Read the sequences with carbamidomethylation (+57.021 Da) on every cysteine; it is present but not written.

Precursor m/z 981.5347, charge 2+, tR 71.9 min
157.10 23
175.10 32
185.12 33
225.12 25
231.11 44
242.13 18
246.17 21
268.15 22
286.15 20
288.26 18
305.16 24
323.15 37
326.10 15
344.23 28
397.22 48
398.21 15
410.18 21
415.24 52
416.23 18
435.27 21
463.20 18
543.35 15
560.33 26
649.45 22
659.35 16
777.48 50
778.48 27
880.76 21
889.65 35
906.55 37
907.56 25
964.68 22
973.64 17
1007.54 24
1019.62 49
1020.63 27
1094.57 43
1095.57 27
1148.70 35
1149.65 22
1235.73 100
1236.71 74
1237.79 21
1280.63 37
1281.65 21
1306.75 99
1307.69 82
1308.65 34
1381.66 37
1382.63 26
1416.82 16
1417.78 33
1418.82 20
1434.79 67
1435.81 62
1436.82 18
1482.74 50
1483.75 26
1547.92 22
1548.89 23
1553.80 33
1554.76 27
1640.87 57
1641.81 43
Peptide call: AITELQASELEGATLFLR (firm)
PTMs: none; Elemental formula: C87H144N22O29; Monoisotopic mass: 1961.0470 Da; Bond coverage: 14 of 17; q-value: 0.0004; From protein: RNA-binding protein, putative (Tb10.406.0050, Q389P7); Location: 242-259; Taxon: Trypanosoma brucei; Stretches of unproven order: A1-I2, G12-A13, T14-L15
Fragment ions: 1235.73: y11 | 1306.75: y12 | 1307.69: y12 iso1 | 1236.71: y11 iso1 | 1434.79: y13 | 1435.81: y13 iso1 | 415.24: b4 | 777.48: y7 | 1019.62: y9 | 397.22: b4-H2O | 906.55: y8 | 889.65: y16++ | 1148.70: y10 | 185.12: b2 | 1417.78: y13-NH3 | 175.10: y1 | 778.48: y7 iso1 | 1020.63: y9 iso1 | 907.56: y8 iso1 | 157.10: y1-H2O or a2 | 1548.89: y14 iso1 | 1149.65: y10 iso1 | 268.15: b3-H2O | 1547.92: y14 | 649.45: y5 | 435.27: y3 | 286.15: b3 | 1418.82: y13-NH3 iso1 | 416.23: b4 iso1 | 288.26: y2 | 1416.82: y13-H2O | 398.21: b4-H2O iso1

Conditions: The sample comes from Trypanosoma brucei. Experimental condition: strain: procyclic form 29-13; material: mitochondrial extract; extract: streptavidin pulldown of biotinylated proteins; genotype: RESC8-TurboID, RESC14 RNAi. The protease used was trypsin. Instrument: Orbitrap Fusion Lumos; fragmentation: HCD. Fragment m/z values are accurate only to about 0.5.